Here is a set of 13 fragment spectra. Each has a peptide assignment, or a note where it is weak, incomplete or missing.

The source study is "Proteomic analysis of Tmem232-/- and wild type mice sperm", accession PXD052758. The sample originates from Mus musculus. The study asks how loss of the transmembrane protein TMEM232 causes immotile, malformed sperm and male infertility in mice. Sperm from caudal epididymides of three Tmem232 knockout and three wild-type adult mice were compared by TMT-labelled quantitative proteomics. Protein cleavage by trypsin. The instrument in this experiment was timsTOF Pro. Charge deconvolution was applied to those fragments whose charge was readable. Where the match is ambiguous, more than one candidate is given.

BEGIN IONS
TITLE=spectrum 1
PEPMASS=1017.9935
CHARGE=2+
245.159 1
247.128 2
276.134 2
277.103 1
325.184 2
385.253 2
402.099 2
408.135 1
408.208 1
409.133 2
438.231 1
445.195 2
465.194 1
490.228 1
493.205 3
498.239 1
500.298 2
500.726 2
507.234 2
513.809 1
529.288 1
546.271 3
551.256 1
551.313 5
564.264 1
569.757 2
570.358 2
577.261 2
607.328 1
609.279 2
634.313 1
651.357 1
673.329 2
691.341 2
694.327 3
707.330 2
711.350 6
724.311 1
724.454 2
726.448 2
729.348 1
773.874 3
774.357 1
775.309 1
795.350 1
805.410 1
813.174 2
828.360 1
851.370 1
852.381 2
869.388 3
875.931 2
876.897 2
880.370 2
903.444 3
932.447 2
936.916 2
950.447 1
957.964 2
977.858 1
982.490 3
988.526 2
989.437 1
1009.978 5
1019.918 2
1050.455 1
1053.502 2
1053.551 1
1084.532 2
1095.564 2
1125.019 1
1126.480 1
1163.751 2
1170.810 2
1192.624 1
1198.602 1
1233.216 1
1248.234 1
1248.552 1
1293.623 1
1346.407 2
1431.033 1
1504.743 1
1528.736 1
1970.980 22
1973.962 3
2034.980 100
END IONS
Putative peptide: GAM[+15.9949]ITHQNIINDC[+57.0215]SGFIK, probability 90%
Monoisotopic mass: 2033.9663 Da
Mass error: +3.0 ppm
From protein: Long-chain-fatty-acid--CoA ligase 1 (Acsl1, P41216)
Protein's organism: Mus musculus
Explained peaks: 325.184 = b(4)-CH4SO; 490.228 = b(5); 551.313 = y(5); 609.279 = b(6)-H2O; 694.327 = y(6)-NH3; 711.350 = y(6); 851.370 = b(8)-H2O; 852.381 = b(8)-NH3; 869.388 = b(8); 982.490 = b(9); 1053.502 = y(9); 1095.564 = b(10); 1528.736 = y(13)-NH3; 2034.980 = prec

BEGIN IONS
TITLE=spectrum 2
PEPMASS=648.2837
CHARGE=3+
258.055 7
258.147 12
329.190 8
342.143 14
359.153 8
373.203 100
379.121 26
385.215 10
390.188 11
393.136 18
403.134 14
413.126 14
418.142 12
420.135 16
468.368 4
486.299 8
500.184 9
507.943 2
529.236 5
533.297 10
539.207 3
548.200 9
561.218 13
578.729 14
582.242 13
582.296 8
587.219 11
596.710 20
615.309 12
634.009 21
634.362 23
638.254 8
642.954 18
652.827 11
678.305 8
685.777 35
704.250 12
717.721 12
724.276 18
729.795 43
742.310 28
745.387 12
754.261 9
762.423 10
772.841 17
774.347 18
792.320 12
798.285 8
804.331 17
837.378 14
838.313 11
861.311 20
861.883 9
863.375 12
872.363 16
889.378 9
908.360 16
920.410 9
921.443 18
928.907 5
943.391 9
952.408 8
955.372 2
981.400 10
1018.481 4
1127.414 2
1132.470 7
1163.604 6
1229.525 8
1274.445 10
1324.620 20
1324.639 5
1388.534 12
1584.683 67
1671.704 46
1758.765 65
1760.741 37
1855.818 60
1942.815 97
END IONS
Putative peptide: SPSSTC[+57.0215]C[+57.0215]KNC[+57.0215]QFLPEK, probability 99%
Monoisotopic mass: 1941.8383 Da
Mass error: -4.6 ppm
From protein: Disintegrin and metalloproteinase domain-containing protein 32 (Adam32, Q8K410)
Protein's organism: Mus musculus
Explained peaks: 258.147 = y(2)-H2O; 359.153 = b(4); 373.203 = y(3); 486.299 = y(4); 582.296 = y(9)++; 908.360 = b(8); 921.443 = y(7); 1018.481 = y(8)-NH3; 1163.604 = y(9); 1584.683 = y(12); 1671.704 = y(13); 1758.765 = y(14); 1855.818 = y(15)

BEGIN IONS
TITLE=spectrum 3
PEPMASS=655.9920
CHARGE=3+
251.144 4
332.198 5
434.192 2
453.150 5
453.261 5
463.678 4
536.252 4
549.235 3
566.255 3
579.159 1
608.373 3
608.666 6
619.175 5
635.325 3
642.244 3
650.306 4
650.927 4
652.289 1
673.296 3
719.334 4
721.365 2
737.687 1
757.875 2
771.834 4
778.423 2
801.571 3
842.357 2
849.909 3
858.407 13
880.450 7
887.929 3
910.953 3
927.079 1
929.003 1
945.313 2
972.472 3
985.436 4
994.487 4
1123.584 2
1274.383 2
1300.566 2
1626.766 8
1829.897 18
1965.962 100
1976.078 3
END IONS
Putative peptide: HLVYESDKNKDEM[+15.9949]LTK, probability 60%
Explained peaks: 650.306 = prec-NH3+++; 849.909 = y(14)-NH3++; 858.407 = y(14)++; 880.450 = y(7); 972.472 = b(8); 994.487 = y(8); 1965.962 = prec

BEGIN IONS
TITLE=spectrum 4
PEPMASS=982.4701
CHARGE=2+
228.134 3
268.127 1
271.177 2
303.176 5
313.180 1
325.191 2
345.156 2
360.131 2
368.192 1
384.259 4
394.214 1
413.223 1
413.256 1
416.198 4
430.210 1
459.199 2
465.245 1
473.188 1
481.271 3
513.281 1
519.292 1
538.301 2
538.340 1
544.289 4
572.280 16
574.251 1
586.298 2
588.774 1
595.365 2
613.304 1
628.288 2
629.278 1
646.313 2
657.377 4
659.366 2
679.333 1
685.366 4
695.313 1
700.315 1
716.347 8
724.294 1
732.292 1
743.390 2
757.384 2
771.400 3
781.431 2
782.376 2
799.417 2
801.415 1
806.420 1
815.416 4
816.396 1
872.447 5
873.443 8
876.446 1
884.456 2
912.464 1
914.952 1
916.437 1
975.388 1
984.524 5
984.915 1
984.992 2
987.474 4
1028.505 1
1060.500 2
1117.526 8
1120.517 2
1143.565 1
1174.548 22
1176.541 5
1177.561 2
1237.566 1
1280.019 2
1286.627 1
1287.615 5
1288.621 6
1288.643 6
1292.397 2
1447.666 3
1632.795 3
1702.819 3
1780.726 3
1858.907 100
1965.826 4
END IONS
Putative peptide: GVAALC[+57.0215]IGGGMGVAMC[+57.0215]VQRG, probability 90%
Monoisotopic mass: 1962.9260 Da
Mass error: -0.2 ppm
Explained peaks: 228.134 = b(3); 544.289 = a(6); 572.280 = b(6); 657.377 = a(7); 685.366 = b(7); 799.417 = b(9); 987.474 = b(11); 1143.565 = b(13)

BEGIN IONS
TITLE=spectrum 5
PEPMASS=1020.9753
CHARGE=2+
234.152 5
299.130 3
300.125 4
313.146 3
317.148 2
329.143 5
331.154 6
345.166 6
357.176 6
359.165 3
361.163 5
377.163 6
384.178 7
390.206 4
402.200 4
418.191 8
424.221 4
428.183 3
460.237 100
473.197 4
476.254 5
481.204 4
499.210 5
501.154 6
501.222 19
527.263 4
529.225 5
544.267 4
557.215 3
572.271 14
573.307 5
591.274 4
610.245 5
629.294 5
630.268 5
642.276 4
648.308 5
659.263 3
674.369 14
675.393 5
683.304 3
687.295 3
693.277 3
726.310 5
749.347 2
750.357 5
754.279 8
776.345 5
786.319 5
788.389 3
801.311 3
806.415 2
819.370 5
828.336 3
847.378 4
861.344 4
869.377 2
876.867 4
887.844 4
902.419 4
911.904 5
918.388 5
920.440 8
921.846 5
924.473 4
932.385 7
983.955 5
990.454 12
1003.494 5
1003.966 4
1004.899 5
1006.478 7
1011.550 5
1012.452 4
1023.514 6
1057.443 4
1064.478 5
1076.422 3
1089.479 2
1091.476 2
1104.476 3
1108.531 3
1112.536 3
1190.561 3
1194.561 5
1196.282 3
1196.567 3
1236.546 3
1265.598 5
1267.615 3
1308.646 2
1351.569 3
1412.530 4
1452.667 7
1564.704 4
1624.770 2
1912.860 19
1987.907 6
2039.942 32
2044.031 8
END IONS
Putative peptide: TTQSTAGEASTSNMTIPESK, probability 90%
Monoisotopic mass: 2039.9317 Da
Mass error: +2.1 ppm
Explained peaks: 313.146 = b(3)-H2O; 329.143 = int AGEA; 418.191 = b(4); 460.237 = y(4); 501.222 = b(5)-H2O; 572.271 = b(6)-H2O; 630.268 = b(7)-NH3; 674.369 = y(6); 776.345 = b(8); 788.389 = y(7)-NH3; 847.378 = b(9); 902.419 = y(8)-NH3; 1006.478 = y(9); 1012.452 = prec-NH3++; 1104.476 = b(12)-H2O; 1194.561 = y(11); 1265.598 = y(12)

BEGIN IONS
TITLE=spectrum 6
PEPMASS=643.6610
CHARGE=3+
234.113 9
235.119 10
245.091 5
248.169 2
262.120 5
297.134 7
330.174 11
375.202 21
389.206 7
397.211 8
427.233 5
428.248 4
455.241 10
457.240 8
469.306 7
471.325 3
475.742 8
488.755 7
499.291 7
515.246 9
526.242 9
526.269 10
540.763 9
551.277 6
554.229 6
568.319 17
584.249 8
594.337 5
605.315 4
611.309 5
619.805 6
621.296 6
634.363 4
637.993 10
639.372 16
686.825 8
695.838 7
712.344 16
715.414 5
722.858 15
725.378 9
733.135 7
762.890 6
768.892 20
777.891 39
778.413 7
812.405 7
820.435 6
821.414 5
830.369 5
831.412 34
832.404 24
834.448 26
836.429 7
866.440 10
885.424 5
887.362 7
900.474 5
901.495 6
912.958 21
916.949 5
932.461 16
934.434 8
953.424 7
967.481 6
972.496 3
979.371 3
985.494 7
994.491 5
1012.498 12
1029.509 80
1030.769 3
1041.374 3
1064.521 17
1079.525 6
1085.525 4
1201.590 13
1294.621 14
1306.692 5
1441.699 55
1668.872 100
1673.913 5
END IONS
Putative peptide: NFLIFGHAPTPEELDTK, probability 99%
Monoisotopic mass: 1927.9680 Da
Mass error: -3.5 ppm
From protein: Dynein axonemal heavy chain 17 (Dnah17, Q69Z23)
Protein's organism: Mus musculus
Explained peaks: 245.091 = b(2)-NH3; 262.120 = b(2); 375.202 = b(3); 455.241 = int IFGH; 605.315 = y(5); 637.993 = prec-NH3+++; 712.344 = y(13)-H2O++; 768.892 = y(14)-H2O++; 777.891 = y(14)++; 812.405 = b(7)-NH3; 831.412 = y(7); 832.404 = b(15)-H2O++; 834.448 = y(15)++; 900.474 = b(8); 932.461 = y(8); 1012.498 = y(9)-NH3; 1029.509 = y(9); 1294.621 = y(12); 1441.699 = y(13)

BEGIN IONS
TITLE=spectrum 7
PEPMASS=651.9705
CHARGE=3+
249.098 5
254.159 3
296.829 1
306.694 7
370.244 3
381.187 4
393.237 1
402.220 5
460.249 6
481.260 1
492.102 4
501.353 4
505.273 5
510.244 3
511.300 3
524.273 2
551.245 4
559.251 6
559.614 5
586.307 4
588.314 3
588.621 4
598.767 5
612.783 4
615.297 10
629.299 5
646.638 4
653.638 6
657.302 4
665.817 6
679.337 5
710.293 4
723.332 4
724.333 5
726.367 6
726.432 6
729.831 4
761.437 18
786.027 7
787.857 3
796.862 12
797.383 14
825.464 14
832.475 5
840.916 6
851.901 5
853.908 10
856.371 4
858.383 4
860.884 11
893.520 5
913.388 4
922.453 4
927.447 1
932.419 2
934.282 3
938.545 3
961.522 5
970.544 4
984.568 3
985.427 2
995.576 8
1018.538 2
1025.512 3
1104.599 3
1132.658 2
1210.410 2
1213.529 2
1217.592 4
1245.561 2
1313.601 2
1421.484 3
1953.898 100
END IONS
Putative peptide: [-17.0265]-QHLFDLTDRDSFFDSK, probability 90%
Monoisotopic mass: 1952.8905 Da
Mass error: -0.4 ppm
From protein: Anoctamin-1 (Ano1, Q8BHY3)
Protein's organism: Mus musculus
Explained peaks: 249.098 = b(2); 612.783 = b(10)++; 657.302 = y(11)-NH3++; 665.817 = y(11)++; 723.332 = y(12)++; 729.831 = b(12)++; 787.857 = y(13)-H2O++; 796.862 = y(13)++; 860.884 = b(14)++; 1313.601 = y(11)-NH3; 1953.898 = prec

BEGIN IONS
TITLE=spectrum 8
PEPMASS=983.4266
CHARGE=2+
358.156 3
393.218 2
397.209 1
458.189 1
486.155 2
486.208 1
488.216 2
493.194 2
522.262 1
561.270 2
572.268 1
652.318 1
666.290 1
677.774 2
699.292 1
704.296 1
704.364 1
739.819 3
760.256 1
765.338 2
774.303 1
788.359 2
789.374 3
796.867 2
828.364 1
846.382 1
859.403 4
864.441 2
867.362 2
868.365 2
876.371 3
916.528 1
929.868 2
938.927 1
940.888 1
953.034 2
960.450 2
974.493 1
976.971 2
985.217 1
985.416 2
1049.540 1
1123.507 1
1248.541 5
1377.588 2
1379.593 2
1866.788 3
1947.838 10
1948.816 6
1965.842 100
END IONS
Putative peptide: VDC[+57.0215]LTEQC[+57.0215]TAHEEFAR, probability 99%
Monoisotopic mass: 1964.8357 Da
Mass error: +1.5 ppm
From protein: Coiled-coil domain-containing protein 141 (Ccdc141, E9Q8Q6)
Protein's organism: Mus musculus
Explained peaks: 393.218 = y(3); 488.216 = b(4); 522.262 = y(4); 739.819 = y(12)++; 788.359 = y(6); 828.364 = b(7)-H2O; 846.382 = b(7); 859.403 = y(7); 867.362 = y(14)-H2O++; 876.371 = y(14)++; 960.450 = y(8); 1248.541 = y(10); 1377.588 = y(11); 1866.788 = y(15); 1965.842 = prec

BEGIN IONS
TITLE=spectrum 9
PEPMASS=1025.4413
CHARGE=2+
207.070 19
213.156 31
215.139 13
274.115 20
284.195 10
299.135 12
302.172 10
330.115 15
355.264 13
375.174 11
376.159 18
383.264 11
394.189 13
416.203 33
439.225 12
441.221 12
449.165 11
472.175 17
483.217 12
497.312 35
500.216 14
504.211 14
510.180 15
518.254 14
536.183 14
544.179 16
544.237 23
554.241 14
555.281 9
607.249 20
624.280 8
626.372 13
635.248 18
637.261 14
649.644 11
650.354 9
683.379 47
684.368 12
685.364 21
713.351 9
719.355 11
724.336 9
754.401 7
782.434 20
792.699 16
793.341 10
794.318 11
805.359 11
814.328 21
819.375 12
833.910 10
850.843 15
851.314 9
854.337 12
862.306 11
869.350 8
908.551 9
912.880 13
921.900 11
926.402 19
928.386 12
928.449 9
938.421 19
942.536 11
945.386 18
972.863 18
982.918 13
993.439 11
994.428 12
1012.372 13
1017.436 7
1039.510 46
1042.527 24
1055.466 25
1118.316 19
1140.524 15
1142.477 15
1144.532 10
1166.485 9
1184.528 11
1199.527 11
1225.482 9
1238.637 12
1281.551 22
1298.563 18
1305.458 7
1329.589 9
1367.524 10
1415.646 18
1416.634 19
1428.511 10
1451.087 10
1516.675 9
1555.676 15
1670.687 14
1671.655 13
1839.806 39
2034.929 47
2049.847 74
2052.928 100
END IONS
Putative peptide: M[+15.9949]DIC[+57.0215]VSEC[+57.0215]PC[+57.0215]VGPDGLPK, probability 90%
Monoisotopic mass: 2048.8676 Da
Mass error: +0.2 ppm
From protein: Mucin-2 (Muc5b, E9Q5I3)
Protein's organism: Mus musculus
Explained peaks: 376.159 = b(3); 536.183 = b(4); 635.248 = b(5); 683.379 = y(7); 782.434 = y(8); 851.314 = b(7); 993.439 = prec-CH4SO++; 1039.510 = y(10); 1367.524 = b(11); 1415.646 = y(13)

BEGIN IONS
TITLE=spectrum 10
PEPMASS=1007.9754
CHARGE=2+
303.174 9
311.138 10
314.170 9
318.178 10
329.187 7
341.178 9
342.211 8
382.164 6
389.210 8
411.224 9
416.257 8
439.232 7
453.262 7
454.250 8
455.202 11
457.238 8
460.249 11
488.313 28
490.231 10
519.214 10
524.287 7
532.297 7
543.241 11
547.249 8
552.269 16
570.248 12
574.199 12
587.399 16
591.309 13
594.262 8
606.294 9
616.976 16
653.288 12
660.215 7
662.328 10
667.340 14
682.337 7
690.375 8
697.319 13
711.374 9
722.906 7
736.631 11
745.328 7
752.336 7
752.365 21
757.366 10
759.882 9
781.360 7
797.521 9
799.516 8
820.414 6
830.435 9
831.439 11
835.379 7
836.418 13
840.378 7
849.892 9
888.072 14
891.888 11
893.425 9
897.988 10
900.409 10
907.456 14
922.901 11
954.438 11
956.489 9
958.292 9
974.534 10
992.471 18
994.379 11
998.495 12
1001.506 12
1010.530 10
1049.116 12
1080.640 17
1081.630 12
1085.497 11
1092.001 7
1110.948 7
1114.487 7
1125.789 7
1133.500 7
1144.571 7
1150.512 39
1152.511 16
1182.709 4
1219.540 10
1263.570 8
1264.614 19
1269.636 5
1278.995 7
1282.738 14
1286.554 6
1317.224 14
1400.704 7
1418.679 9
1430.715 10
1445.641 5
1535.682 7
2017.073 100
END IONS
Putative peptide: AVFYAAELC[+57.0215]C[+57.0215]GLEDLQR, probability 90%
Monoisotopic mass: 2013.9288 Da
Mass error: +3.7 ppm
From protein: G protein-coupled receptor kinase 4 (Grk4, O70291)
Protein's organism: Mus musculus
Explained peaks: 303.174 = y(2); 318.178 = b(3); 416.257 = y(3); 552.269 = b(5); 752.365 = b(7); 830.435 = y(7); 840.378 = y(14)-H2O++; 922.901 = y(15)++; 1150.512 = y(9); 1263.570 = y(10); 1445.641 = y(12)-H2O

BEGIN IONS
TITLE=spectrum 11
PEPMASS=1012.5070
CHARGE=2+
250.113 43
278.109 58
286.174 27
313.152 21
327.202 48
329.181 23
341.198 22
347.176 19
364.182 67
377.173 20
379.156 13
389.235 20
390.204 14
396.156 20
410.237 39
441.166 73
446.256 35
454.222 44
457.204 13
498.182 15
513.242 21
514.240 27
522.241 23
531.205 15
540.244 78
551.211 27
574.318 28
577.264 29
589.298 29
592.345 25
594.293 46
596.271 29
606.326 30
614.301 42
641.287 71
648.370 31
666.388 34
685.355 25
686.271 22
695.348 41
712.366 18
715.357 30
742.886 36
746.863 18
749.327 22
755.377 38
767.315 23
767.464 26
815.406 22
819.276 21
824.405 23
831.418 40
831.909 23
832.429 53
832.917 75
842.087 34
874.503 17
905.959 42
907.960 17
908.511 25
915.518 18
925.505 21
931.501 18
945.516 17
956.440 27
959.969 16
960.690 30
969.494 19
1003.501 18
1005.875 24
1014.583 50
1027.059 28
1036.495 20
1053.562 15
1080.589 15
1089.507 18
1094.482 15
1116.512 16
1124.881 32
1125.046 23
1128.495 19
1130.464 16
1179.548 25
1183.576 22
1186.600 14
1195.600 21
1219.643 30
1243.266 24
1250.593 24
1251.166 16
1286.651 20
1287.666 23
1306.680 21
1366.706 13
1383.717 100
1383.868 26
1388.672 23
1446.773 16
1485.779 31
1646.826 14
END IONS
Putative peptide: YNYVTPTNYLELVSGYK, probability 90%
Monoisotopic mass: 2022.9939 Da
Mass error: +2.8 ppm
From protein: Dynein axonemal heavy chain 2 (Dnah2, P0C6F1)
Protein's organism: Mus musculus
Explained peaks: 278.109 = b(2); 313.152 = int PTN; 454.222 = y(4); 522.241 = b(4)-H2O; 540.244 = b(4); 589.298 = int PTNYL; 641.287 = b(5); 648.370 = y(6)-H2O; 666.388 = y(6); 742.886 = y(13)++; 908.511 = y(8); 1003.501 = prec-H2O++; 1053.562 = y(9)-H2O; 1116.512 = b(9); 1286.651 = y(11); 1366.706 = y(12)-NH3; 1383.717 = y(12)

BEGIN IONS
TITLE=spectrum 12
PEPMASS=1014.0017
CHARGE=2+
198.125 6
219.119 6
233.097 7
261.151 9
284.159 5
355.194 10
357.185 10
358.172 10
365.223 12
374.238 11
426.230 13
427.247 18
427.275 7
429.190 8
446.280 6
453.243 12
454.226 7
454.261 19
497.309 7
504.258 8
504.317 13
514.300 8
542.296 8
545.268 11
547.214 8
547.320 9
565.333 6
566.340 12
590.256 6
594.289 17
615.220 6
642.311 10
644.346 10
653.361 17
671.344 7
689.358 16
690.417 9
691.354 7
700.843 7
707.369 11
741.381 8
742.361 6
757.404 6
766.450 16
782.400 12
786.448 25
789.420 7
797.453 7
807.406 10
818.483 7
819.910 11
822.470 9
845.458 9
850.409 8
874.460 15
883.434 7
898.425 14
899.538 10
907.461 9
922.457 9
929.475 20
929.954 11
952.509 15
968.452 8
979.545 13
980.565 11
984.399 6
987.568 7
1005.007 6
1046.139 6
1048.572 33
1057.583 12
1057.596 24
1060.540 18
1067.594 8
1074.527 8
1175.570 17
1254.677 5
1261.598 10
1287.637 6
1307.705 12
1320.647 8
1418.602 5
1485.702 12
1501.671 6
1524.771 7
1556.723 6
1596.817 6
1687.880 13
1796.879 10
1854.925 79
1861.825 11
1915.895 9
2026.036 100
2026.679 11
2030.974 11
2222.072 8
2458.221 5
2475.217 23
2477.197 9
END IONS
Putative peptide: SVNGLAFYDWENTELIR, probability 90%
Monoisotopic mass: 2025.9796 Da
Mass error: +4.6 ppm
From protein: Coatomer subunit beta' (Copb2, O55029)
Protein's organism: Mus musculus
Explained peaks: 358.172 = b(4); 453.243 = b(5)-H2O; 454.226 = b(5)-NH3; 514.300 = a(6); 542.296 = b(6); 671.344 = b(7)-H2O; 689.358 = b(7); 874.460 = y(7); 1060.540 = y(8); 1175.570 = y(9); 1485.702 = y(11); 1556.723 = y(12)

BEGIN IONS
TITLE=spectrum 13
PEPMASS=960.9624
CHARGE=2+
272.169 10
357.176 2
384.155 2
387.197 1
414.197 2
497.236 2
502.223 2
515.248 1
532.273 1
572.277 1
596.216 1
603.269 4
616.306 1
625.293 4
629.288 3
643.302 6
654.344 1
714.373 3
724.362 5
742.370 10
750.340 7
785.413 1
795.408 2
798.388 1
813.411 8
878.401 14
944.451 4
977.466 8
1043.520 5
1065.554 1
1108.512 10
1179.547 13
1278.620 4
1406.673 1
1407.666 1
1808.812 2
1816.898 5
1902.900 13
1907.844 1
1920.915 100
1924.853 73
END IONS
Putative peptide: IGADGTQVAMVQFTDDPR, probability 99%
Monoisotopic mass: 1919.9047 Da
Mass error: +2.9 ppm
From protein: Collagen alpha-1(XIV) chain (Col14a1, Q80X19)
Protein's organism: Mus musculus
Explained peaks: 272.169 = y(2); 357.176 = b(4); 387.197 = y(3); 414.197 = b(5); 497.236 = b(6)-H2O; 502.223 = y(4); 515.248 = b(6); 603.269 = y(5); 625.293 = b(7)-H2O; 643.302 = b(7); 714.373 = a(8); 724.362 = b(8)-H2O; 742.370 = b(8); 750.340 = y(6); 785.413 = a(9); 795.408 = b(9)-H2O; 813.411 = b(9); 878.401 = y(7); 944.451 = b(10); 977.466 = y(8); 1043.520 = b(11); 1108.512 = y(9); 1179.547 = y(10); 1278.620 = y(11); 1406.673 = y(12); 1407.666 = y(12) M+1; 1920.915 = prec